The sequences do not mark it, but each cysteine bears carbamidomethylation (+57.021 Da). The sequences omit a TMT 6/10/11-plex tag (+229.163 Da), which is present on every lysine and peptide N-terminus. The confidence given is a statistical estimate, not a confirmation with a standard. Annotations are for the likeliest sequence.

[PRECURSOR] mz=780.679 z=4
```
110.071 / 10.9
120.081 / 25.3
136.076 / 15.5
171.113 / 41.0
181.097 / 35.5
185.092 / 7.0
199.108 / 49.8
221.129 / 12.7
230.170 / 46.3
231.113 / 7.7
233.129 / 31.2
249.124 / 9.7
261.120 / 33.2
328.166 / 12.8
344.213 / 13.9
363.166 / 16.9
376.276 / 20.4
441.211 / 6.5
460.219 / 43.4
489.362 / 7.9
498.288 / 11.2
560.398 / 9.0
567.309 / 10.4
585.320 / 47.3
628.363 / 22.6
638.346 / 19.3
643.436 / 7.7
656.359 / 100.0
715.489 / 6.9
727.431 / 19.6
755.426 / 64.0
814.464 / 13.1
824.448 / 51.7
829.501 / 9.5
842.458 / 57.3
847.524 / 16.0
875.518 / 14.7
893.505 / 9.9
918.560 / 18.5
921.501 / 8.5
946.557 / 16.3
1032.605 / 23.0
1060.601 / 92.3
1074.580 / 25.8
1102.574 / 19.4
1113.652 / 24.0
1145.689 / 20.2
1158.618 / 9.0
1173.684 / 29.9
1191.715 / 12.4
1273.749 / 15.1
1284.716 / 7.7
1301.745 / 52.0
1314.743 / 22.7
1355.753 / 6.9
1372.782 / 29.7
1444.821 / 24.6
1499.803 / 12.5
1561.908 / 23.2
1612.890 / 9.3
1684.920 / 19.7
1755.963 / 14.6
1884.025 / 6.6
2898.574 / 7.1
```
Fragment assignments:
1060.601  b5
1301.745  b7
230.170  cleaved tag
1173.684  b6
1372.782  b8
1032.605  a5
376.276  y1
1145.689  a6
918.560  a4
946.557  b4
847.524  a3
1273.749  a7
875.518  b3
1499.803  y12-CH4SO
893.505  y6
829.501  y6-CH4SO
1612.890  y13-CH4SO
560.398  y3
489.362  y2
643.436  y4-CH4SO
1284.716  b7-NH3
1355.753  b8-NH3
715.489  b2
Likeliest peptide: KQCANLQAAIADAEQRGEM(ox)ALK
Est. probability: 98%
Mods: oxidation on M19; Formula: C123[13C]12H230N35[15N]3O41S2; Bonds covered: 11 of 21; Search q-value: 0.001; Measured neutral mass: 3118.687 Da; Residues whose order the peaks leave open: K1-Q2, A9-R16, G17-M19

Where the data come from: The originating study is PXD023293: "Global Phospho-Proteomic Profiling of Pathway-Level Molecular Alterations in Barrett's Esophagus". The sample was obtained from Homo sapiens. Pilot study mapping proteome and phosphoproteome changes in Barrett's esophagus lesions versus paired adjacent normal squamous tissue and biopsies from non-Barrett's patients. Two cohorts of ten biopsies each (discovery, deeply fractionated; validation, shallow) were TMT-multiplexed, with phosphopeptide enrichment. Biopsies lysed in 8 M urea, homogenized, reduced/alkylated, trypsin digested, TMT-11plex labelled and pooled; offline reverse-phase fractionation (discovery cohort); TiO2 phosphopeptide enrichment; Easy nLC 1200 nanoflow LC on Q Exactive HF-X, HCD; MaxQuant search. Recorded for this sample: material: esophageal biopsy; multiplexed: Barrett's esophagus, paired adjacent normal and non-Barrett's control biopsies. Digestion was done with trypsin. Data were collected on Q Exactive HF-X. Fragment peaks have been charge-reduced to 1+ wherever their charge could be determined.